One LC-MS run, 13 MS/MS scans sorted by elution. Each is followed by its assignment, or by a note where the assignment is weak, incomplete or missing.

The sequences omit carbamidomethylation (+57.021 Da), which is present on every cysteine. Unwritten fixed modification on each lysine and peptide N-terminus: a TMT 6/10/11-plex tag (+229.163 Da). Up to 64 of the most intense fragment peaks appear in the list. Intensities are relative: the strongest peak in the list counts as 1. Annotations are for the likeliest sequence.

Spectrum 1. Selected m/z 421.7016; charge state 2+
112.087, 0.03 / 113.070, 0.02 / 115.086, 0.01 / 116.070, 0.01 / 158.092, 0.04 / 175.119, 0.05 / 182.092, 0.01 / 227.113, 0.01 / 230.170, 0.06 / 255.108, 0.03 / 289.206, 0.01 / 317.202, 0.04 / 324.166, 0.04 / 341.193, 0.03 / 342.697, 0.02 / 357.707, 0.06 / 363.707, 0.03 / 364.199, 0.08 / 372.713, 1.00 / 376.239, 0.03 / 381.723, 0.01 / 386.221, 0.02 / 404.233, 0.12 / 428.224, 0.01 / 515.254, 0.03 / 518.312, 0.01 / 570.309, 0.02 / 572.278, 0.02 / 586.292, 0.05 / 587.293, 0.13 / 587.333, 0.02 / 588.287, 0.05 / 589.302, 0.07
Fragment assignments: none made
Possible identities: unassigned

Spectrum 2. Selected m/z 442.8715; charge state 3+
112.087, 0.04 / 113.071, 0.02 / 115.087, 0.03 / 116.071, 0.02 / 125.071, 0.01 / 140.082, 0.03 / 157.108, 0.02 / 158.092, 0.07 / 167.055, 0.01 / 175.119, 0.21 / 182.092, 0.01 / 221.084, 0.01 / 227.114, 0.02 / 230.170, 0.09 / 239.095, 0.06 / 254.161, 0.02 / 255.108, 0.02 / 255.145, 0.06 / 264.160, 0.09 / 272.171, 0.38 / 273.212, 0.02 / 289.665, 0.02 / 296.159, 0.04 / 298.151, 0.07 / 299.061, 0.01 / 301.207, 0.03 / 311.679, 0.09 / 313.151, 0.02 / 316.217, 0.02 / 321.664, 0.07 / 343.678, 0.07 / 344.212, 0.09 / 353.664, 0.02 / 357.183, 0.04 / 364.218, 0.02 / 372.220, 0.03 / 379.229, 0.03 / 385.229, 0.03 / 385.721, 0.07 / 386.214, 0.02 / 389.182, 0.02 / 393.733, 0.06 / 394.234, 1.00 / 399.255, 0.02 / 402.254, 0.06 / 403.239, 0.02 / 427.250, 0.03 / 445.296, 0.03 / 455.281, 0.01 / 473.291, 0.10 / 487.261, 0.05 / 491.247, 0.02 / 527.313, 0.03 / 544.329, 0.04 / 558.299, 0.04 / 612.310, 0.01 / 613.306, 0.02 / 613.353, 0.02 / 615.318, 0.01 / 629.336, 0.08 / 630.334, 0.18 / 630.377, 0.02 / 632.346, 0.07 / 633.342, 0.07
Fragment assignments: none made
Possible identities: unidentified

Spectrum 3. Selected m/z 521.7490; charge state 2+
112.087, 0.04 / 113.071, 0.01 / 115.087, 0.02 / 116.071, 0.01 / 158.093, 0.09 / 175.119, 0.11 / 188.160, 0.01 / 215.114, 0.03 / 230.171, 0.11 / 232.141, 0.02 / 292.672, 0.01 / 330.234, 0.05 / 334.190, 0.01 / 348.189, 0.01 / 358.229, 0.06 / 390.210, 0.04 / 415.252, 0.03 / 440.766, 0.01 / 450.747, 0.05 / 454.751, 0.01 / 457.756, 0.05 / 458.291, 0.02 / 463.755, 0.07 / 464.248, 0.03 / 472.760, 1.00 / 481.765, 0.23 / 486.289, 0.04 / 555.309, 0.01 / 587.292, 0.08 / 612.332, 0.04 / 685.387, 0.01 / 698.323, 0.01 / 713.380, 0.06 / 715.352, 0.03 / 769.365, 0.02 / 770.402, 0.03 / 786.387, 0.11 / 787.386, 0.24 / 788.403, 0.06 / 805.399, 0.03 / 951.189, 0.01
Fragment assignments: y1+ (175.119); y2+ (232.141); y4+ (390.210); b1+ (358.229); b2+ (415.252); b3+ (486.289); y1-NH3+ (158.093); y2-NH3+ (215.114); y7-H3PO4+ (587.292); b4-H3PO4+ (555.309); b5-H3PO4+ (612.332); b6-H3PO4+ (713.380); b7-H3PO4+ (770.402); a1+ (330.234); a3+ (458.291); precursor-H3PO4++ (472.760); imm. R-NH3 (112.087); intact tag (230.171)
Possible identities:
- QGAS(+79.97)GTGR [highly likely, 95%]
Mods: phosphorylation on S4; Molecular formula: C35[13C]4H69N13[15N]O17P

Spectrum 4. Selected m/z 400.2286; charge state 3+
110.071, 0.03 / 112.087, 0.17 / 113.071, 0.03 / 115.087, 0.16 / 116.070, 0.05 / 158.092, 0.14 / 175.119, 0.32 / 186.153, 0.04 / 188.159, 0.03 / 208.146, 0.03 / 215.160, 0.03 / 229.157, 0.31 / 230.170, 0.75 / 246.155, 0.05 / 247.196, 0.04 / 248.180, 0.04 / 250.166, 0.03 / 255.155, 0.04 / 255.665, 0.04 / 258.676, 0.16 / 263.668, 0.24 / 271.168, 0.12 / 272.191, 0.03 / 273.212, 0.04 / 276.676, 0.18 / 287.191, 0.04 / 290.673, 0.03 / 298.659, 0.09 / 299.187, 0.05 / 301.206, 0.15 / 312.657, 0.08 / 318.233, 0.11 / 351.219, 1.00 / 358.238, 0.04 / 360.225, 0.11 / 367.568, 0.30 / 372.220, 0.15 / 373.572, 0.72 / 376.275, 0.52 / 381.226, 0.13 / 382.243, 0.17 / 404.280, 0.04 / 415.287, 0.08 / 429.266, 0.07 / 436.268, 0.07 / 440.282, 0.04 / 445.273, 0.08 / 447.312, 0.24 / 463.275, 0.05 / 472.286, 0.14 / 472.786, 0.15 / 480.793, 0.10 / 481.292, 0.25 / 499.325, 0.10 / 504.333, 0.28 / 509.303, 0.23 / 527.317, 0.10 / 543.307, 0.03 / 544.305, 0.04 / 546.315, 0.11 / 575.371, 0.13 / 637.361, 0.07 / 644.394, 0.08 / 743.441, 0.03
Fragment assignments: y1+ (376.275); y2+ (447.312); y3+ (504.333); y4+ (575.371); b1+ (301.206); b2++ (229.157); b3++ (312.657); y5-H3PO4+ (644.394); b2-NH3+ (440.282); b3-H3PO4++ (263.668); b4-H3PO4++ (299.187); a1+ (273.212); precursor-H3PO4+++ (367.568); imm. R-NH3 (112.087); intact tag (230.170)
Possible identities:
- ARS(+79.97)AGAK [highly likely, 95%]
Mods: phosphorylation on S3; Molecular formula: C42[13C]8H90N13[15N]2O16P

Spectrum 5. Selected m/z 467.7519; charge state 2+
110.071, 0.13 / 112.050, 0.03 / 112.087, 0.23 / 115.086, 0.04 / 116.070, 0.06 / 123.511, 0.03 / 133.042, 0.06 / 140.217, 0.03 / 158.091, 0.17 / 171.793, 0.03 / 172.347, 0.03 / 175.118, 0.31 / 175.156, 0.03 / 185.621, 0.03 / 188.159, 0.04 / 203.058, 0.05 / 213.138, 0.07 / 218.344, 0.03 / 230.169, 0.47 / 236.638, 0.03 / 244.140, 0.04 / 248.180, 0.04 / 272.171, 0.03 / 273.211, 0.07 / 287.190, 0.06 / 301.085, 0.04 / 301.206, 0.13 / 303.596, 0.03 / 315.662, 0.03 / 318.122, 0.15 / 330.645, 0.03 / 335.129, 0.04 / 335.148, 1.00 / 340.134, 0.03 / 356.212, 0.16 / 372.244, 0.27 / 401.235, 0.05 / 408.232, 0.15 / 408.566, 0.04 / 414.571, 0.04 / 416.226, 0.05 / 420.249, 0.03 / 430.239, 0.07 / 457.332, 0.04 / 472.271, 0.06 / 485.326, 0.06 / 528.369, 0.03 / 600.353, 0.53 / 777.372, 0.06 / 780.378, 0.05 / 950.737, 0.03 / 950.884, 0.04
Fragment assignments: none made
Possible identities: unassigned

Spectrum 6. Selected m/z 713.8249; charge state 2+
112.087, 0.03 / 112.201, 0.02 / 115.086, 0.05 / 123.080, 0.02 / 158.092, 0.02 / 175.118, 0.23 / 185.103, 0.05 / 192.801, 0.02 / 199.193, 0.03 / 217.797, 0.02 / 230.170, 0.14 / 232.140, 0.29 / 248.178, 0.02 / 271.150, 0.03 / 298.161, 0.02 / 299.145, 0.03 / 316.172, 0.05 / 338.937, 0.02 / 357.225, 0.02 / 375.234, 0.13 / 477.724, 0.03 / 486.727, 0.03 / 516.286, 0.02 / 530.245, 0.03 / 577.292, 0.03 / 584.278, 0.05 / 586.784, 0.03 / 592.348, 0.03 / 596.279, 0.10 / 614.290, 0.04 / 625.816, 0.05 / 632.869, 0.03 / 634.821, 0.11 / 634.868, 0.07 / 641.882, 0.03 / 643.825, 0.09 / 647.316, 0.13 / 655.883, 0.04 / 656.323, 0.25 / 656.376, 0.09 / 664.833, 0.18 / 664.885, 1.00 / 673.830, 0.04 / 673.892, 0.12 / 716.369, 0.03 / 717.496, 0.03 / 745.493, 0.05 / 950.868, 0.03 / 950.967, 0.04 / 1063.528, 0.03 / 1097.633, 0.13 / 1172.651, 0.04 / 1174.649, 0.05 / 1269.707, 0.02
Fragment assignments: none made
Possible identities: unidentified

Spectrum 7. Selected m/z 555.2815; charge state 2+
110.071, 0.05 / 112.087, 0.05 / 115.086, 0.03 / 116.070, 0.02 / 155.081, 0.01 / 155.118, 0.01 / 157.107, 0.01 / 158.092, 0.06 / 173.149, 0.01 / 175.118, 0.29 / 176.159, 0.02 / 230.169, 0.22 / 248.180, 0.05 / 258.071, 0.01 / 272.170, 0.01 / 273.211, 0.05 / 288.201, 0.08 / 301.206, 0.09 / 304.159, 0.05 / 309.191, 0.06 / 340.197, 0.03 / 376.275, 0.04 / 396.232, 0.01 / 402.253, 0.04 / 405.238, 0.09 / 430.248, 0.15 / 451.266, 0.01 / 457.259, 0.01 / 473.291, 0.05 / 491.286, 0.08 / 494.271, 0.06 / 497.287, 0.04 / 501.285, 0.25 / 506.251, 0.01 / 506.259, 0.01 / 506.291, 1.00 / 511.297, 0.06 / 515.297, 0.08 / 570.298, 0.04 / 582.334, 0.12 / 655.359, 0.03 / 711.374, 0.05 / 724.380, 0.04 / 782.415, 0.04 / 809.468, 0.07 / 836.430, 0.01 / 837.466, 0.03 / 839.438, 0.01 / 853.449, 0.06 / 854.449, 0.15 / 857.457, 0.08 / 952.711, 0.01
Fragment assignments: y1+ (175.118); y2+ (288.201); b1+ (301.206); b2+ (430.248); b3+ (501.285); b5+ (655.359); y1-H2O+ (157.107); y1-NH3+ (158.092); y5-H3PO4+ (511.297); y6-H3PO4+ (582.334); y7-H3PO4+ (711.374); b6-H3PO4+ (724.380); b7-H3PO4+ (837.466); a1+ (273.211); a2+ (402.253); a3+ (473.291); precursor-H3PO4++ (506.291); int. PG (155.081); imm. R-NH3 (112.087); intact tag (230.169)
Possible identities:
- AEAPGS(+79.97)LR [highly likely, 90%]
Mods: phosphorylation on S6; Molecular formula: C41[13C]4H78N12[15N]O17P

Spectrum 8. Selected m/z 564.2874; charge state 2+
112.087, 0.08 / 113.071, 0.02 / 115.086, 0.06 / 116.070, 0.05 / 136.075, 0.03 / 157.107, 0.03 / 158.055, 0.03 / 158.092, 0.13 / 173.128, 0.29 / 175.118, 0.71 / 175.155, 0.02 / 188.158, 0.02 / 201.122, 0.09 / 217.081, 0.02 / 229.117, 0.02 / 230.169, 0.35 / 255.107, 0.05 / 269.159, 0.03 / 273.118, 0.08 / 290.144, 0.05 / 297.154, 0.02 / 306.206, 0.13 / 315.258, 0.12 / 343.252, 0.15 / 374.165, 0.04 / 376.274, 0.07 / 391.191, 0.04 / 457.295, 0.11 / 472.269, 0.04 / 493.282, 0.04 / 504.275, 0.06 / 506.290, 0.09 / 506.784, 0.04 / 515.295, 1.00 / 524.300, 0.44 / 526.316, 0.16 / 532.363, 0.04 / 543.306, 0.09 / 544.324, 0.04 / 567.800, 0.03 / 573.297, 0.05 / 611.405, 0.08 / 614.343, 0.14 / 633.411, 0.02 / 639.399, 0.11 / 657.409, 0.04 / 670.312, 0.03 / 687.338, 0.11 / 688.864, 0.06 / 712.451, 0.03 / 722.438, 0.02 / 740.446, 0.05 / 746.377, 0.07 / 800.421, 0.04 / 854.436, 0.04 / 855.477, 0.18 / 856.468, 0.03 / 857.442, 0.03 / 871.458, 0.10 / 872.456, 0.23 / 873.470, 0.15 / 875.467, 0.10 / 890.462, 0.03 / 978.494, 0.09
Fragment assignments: y1+ (175.118); y2+ (290.144); y3+ (391.191); y4+ (504.275); b1+ (343.252); b2+ (457.295); y1-H2O+ (157.107); y1-NH3+ (158.092); y2-NH3+ (273.118); y3-NH3+ (374.165); y5-H3PO4+ (573.297); y6-H3PO4+ (687.338); b3-H3PO4+ (526.316); b4-H3PO4+ (639.399); b5-H3PO4+ (740.446); b6-H3PO4+ (855.477); a1+ (315.258); precursor-H3PO4++ (515.295); int. TD (217.081); imm. R-NH3 (112.087); intact tag (230.169)
Possible identities:
- INS(+79.97)LTDR [highly likely, 90%]
Mods: phosphorylation on S3; Molecular formula: C41[13C]4H80N12[15N]O18P

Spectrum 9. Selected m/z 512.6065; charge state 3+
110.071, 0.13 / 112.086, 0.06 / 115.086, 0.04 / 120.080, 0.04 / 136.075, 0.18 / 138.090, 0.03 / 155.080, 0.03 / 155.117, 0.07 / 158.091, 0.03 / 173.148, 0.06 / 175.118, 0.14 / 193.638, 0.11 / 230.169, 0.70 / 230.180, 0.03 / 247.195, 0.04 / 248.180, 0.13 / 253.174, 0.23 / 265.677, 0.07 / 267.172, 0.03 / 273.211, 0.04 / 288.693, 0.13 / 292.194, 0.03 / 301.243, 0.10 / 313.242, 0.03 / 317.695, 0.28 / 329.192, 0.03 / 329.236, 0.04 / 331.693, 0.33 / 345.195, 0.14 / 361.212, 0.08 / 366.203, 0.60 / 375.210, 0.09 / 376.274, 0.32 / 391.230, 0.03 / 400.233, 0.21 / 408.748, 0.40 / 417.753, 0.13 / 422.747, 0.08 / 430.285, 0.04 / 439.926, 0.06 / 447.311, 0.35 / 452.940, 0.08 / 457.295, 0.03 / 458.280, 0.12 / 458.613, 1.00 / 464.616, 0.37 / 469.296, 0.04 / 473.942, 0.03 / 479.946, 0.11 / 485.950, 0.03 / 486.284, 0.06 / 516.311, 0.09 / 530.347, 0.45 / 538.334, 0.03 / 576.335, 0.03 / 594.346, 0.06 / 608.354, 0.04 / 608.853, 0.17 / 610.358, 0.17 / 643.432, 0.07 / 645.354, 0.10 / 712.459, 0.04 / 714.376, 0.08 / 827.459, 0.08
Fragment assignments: y1+ (376.274); y2+ (447.311); y3+ (594.346); b1++ (193.638); b2++ (267.172); b3++ (331.693); y2-NH3+ (430.285); y3-CH4SO+ (530.347); y3-H2O+ (576.335); y4-CH4SO+ (643.432); b2-NH3+ (516.311); b3-NH3+ (645.354); b4-H3PO4++ (366.203); b5-H3PO4++ (422.747); precursor-H3PO4+++ (479.946); imm. R-NH3 (112.086); imm. F (120.080); intact tag (230.169)
Possible identities:
- RFES(+79.97)IM(+15.99)AK [highly likely, 90%]
Mods: phosphorylation on S4 and oxidation on M6; Molecular formula: C59[13C]8H113N14[15N]2O20PS

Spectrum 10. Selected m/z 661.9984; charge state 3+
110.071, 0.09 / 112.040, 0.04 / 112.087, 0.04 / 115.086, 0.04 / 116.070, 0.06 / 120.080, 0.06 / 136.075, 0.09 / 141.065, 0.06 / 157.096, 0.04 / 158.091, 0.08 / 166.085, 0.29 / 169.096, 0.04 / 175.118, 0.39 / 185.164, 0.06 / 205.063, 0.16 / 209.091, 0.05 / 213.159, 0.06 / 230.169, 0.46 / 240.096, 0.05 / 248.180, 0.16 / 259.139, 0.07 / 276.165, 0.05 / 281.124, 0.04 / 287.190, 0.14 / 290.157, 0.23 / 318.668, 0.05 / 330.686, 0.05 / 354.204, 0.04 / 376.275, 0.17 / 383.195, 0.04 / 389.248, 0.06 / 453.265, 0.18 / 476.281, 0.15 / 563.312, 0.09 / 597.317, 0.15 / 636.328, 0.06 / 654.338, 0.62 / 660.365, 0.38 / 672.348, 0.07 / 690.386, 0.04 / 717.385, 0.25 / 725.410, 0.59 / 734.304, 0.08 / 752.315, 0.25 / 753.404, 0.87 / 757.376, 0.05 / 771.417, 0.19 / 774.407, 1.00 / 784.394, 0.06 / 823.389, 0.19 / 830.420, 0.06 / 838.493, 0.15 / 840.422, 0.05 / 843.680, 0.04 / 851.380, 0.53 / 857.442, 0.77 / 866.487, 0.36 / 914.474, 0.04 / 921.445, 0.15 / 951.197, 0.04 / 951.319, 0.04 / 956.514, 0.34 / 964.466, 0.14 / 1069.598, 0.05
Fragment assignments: y1+ (175.118); y2+ (276.165); y3+ (389.248); y4+ (476.281); y5+ (563.312); y6+ (660.365); y6++ (330.686); y7+ (717.385); y8+ (774.407); y9+ (921.445); b1+ (287.190); b6+ (752.315); b7+ (851.380); b8+ (964.466); y1-NH3+ (158.091); y2-NH3+ (259.139); y8-NH3+ (757.376); y9-CH4SO+ (857.442); y10-CH4SO+ (956.514); y11-CH4SO+ (1069.598); b3-H3PO4+ (453.265); b5-H3PO4+ (597.317); b6-H3PO4+ (654.338); b6-H2O+ (734.304); b7-H3PO4+ (753.404); b8-H3PO4+ (866.487); a7+ (823.389); int. GV (157.096); int. VL-CO (185.164); int. M(+15.99)G (205.063); int. VL (213.159); imm. R-NH3 (112.087); intact tag (230.169)
Possible identities:
- GPS(+79.97)GSGVLVM(+15.99)GGPSSLTR [highly likely, 90%]
- GPSGS(+79.97)GVLVM(+15.99)GGPSSLTR [less likely, 10%]
The site of the modification is ambiguous.
Mods: phosphorylation on S3 and oxidation on M10; Molecular formula: C77[13C]4H140N22[15N]O30PS

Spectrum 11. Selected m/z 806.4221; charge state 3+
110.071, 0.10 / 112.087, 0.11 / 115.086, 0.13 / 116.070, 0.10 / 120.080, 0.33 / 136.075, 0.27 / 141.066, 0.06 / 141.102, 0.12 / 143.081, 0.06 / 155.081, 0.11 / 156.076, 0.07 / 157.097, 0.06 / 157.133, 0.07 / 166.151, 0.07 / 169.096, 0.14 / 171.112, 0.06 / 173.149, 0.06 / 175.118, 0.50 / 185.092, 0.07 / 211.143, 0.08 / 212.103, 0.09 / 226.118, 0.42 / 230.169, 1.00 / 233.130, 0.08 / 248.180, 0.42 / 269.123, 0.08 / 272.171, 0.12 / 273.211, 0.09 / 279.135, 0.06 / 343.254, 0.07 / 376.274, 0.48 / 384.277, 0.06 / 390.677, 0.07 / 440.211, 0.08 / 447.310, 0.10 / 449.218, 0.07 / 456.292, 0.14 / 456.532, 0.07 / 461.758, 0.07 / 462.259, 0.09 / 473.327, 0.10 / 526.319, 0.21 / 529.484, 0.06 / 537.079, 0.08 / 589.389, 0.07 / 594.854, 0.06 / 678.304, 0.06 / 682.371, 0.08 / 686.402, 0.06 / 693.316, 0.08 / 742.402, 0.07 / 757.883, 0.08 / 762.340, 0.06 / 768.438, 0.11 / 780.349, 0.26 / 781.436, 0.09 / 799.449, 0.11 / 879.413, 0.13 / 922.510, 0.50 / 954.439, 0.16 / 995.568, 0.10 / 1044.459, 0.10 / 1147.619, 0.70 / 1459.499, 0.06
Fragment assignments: y1+ (175.118); y4+ (456.292); y7+ (768.438); y9+ (922.510); y9++ (461.758); y11+ (1147.619); b8+ (1044.459); b4-H3PO4+ (526.319); b5-H2O+ (693.316); b6-H2O+ (780.349); b7-H3PO4+ (799.449); b7-H2O+ (879.413); imm. R-NH3 (112.087); intact tag (230.169)
Possible identities:
- GGS(+79.97)LSSVM(+15.99)LLPQPGPSQPAIR [highly likely, 85%]
- GGSLS(+79.97)SVM(+15.99)LLPQPGPSQPAIR [less likely, 5%]
The site of the modification is ambiguous.
Mods: phosphorylation on S3 and oxidation on M8; Molecular formula: C99[13C]4H175N27[15N]O34PS

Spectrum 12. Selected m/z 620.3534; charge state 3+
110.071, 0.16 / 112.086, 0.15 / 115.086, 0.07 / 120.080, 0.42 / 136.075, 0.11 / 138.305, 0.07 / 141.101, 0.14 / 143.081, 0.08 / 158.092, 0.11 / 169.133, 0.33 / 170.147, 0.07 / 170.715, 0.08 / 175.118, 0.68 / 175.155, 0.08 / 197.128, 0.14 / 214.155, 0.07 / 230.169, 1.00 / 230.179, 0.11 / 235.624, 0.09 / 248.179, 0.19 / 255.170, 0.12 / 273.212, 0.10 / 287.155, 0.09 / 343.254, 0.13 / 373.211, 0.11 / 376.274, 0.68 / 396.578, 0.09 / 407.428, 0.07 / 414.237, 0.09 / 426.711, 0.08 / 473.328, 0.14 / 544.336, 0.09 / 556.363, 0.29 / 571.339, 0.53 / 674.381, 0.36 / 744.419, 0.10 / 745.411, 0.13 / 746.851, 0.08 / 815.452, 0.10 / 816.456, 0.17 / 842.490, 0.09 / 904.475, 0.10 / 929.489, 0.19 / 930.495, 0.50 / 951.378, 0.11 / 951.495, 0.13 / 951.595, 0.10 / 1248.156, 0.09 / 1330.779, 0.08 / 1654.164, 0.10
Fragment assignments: none made
Possible identities: none found

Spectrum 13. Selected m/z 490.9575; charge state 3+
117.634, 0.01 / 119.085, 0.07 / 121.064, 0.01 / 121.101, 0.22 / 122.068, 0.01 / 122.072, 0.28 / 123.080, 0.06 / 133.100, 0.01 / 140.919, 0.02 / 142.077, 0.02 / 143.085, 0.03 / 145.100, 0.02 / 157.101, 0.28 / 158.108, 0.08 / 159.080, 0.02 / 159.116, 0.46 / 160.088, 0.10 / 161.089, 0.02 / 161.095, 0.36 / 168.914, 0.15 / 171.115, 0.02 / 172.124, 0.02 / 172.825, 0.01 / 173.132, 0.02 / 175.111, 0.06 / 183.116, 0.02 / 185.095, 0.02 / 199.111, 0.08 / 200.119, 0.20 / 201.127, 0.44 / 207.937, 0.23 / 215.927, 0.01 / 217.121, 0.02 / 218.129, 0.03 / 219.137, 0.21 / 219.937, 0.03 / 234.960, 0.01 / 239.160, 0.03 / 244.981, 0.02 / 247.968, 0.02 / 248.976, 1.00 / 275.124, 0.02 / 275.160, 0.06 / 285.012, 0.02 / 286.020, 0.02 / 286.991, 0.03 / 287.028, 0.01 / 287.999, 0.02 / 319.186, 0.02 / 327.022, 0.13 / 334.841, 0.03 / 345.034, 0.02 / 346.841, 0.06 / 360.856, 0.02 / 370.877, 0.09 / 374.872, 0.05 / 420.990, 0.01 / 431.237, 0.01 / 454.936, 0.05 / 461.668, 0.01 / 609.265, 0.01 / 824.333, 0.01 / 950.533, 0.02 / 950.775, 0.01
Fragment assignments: none made
Possible identities: unknown

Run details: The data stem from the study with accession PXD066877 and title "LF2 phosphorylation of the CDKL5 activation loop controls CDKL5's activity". The sample originates from Chlamydomonas reinhardtii. The study asks how the kinase CDKL5 (LF5) is activated by LF2 and how its loss changes cilia in Chlamydomonas. Purified flagella from wild type and lf5 mutant cells, along with CDKL5 mutant and rescued strains, were compared by TMT-labelled proteomics and phosphoproteomics. Each run holds a TMT mix of several strains. Flagella proteins separated by SDS-PAGE, in-gel trypsin digestion, TMT 6-plex labelling, high-pH reversed-phase fractionation (8 fractions) or Fe-NTA phosphopeptide enrichment; nanoLC C18 on Q Exactive Plus or Orbitrap Fusion. The sample: method: TMT 6-plex, Q Exactive Plus. Protein digestion was performed with trypsin. The fragmentation method was HCD.